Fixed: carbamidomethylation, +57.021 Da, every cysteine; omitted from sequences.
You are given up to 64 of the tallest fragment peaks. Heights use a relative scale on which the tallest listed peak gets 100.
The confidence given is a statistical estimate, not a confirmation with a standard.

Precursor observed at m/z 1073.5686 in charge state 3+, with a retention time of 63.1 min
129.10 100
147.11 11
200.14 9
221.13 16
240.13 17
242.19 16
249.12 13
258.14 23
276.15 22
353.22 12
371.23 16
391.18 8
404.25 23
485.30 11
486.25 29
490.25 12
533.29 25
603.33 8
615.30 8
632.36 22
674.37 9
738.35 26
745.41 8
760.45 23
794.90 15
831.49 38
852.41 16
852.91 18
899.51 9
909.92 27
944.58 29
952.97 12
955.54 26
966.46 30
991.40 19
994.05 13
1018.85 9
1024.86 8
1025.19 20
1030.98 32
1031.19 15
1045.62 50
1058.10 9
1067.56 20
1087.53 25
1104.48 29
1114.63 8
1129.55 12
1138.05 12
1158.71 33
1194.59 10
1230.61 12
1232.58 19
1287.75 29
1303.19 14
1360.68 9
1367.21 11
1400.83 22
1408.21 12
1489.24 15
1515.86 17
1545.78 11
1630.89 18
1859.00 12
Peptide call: KLEDECSELKKDIDDLELTLAKVEKEK (almost certain)
Chemical formula: C138H236N34O51S; Calculated mass: 3217.6639 Da; Error: +6.2 ppm; Bond coverage: 24 of 26; Precursor neutral mass: 3217.684 Da; Order not shown by the fragments: C6-E8
Annotation: y1-H2O (129.10) | y1 (147.11) | internal AK (200.14) | b2 (242.19) | y2-H2O (258.14) | y2 (276.15) | b3-H2O (353.22) | b3 (371.23) | y3 (404.25) | internal LKKD (485.30) | b4 (486.25) | y4 (533.29) | b5 (615.30) | y5 (632.36) | b12^2 (738.35) | y6 (760.45) | b13^2 (794.90) | y7 (831.49) | b14^2 (852.41) | b14^2 isotope (852.91) | b15^2 (909.92) | y8 (944.58) | b16^2 (966.46) | b8 (991.40) | y17^2 (994.05) | b17^2 (1030.98) | y9 (1045.62) | y18^2 (1058.10) | p-H2O^3 (1067.56) | b18^2 (1087.53) | b9 (1104.48) | y19^2 (1114.63) | b19-NH3^2 (1129.55) | b19^2 (1138.05) | y10 (1158.71) | b20^2 (1194.59) | b10 (1232.58) | y11 (1287.75) | b11 (1360.68) | y23^2 (1367.21) | y12 (1400.83) | b24^2 (1408.21) | y25^2 (1489.24) | y13 (1515.86) | y26^2 (1545.78) | y14 (1630.89) | y16 (1859.00)

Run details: Source organism: Homo sapiens. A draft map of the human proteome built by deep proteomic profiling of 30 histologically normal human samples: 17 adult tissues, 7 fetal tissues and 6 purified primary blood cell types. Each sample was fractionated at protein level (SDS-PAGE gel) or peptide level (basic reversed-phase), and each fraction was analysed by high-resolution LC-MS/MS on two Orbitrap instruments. The sample: clinical group: histologically normal; time: fetal; material: heart; extract: basic reversed-phase peptide fractionation; method: basic reversed-phase fractionation, LTQ Orbitrap Elite; fraction: 26. The peptides result from digestion with trypsin. Fragmented by HCD.